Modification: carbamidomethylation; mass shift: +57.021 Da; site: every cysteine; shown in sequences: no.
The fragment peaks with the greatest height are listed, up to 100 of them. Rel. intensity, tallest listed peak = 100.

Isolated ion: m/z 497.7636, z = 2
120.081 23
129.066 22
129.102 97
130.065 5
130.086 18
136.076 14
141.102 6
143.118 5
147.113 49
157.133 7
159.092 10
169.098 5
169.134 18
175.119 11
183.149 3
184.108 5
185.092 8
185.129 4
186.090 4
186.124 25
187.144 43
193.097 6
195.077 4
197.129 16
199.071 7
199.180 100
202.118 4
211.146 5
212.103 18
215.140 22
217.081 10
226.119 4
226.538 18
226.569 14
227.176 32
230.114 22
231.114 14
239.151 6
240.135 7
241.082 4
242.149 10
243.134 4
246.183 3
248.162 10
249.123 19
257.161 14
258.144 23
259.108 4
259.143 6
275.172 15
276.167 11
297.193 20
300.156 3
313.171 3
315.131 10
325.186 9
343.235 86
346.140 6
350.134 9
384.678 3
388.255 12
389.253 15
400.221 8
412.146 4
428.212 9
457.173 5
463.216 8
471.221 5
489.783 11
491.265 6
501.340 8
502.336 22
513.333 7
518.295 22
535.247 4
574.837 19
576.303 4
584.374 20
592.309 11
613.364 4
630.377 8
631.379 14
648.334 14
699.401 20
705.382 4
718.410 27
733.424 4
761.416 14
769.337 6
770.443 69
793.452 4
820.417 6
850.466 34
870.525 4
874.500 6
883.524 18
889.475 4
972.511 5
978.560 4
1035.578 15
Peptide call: EFSELITR (90%)
Modifications: none
Molecular formula: C44H71N11O15
Theoretical neutral mass: 993.5131 Da
Precursor error: -0.5 ppm
Matched intensity: 12%
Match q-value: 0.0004
Protein match: DNA protecting protein DprA (Ferpe_1829, H9UED7)
Position in protein: 43-50
Peak assignments: 120.081 immonium F | 175.119 y1 | 249.123 a2 | 259.108 b2-H2O | 259.143 y2-NH3 | 276.167 y2 | 346.140 b3-H2O | 389.253 y3 | 502.336 y4 | 613.364 y5-H2O | 631.379 y5 | 718.410 y6 | 820.417 b7
Probable co-eluting peptide: GATLIGKGYEIIQK, 3+, precursor 497.62. Ions: 129.066 b2 | 147.113 y1 | 230.114 b3 | 275.172 y2 | 388.255 y3 | 501.340 y4 | 793.452 y6 | 850.466 y7 | 978.560 y8

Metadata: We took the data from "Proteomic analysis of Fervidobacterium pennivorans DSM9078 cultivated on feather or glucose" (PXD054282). Sample: Fervidobacterium pennivorans DSM 9078. Conditions of this sample: strain: DSM 9078; genome: CP003260. Enzyme used for proteolysis: trypsin. These spectra were measured on Orbitrap Exploris 480.